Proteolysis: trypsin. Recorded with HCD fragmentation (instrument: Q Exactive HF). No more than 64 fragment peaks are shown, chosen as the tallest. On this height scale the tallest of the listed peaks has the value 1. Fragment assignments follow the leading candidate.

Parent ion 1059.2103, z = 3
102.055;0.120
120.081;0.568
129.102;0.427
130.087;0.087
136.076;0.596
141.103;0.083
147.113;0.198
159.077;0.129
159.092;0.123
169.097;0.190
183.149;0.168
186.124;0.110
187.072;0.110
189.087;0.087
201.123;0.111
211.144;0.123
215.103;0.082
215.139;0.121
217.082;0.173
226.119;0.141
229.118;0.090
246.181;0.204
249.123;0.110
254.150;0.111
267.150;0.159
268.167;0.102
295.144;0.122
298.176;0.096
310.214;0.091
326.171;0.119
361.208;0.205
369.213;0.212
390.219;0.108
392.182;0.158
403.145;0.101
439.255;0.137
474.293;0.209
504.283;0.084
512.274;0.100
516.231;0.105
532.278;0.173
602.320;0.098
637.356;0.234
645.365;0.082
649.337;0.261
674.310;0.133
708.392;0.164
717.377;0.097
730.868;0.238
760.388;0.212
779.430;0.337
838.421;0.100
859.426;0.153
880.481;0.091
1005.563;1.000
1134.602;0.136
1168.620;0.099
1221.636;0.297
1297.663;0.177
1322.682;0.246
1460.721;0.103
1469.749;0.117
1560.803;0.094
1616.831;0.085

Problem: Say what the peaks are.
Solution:
* 147.113 = y1
* 246.181 = y2
* 361.208 = y3
* 474.293 = y4
* 637.356 = y5
* 708.392 = y6
* 1005.563 = y9
* 1134.602 = y10
* 1221.636 = y11
* 1322.682 = y12
* 1469.749 = y13
* 1616.831 = y14
* 201.123 = b2
* 516.231 = b5
* 1168.620 = b12
* 1297.663 = b13
* 649.337 = b13++
* 1460.721 = b14
* 730.868 = b14++
* 129.102 = y1-H2O
* 130.087 = y1-NH3
* 602.320 = y11-H2O++
* 254.150 = b3-H2O
* 159.077 = int(SA)
* 183.149 = int(PI-CO)
* 186.124 = int(GK)
* 189.087 = int(TS)
* 211.144 = int(PI)
* 215.103 = int(DV)
* 217.082 = int(SE)
* 229.118 = int(VE)
* 249.123 = int(FT)
* 267.150 = int(FF-CO)
* 295.144 = int(FF)
* 298.176 = int(PSL)
* 310.214 = int(PIV)
* 369.213 = int(PSLA)
* 392.182 = int(VEY)
* 403.145 = int(SAED)
* 439.255 = int(PIVE)
* 532.278 = int(PSLAY)
* 645.365 = int(PSLAYI)
* 102.055 = imm(E)
* 120.081 = imm(F)
* 136.076 = imm(Y)

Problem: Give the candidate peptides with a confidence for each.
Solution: ISAEDSAGKPIVEYVFFTSEPSLAYIDVK
How sure: confident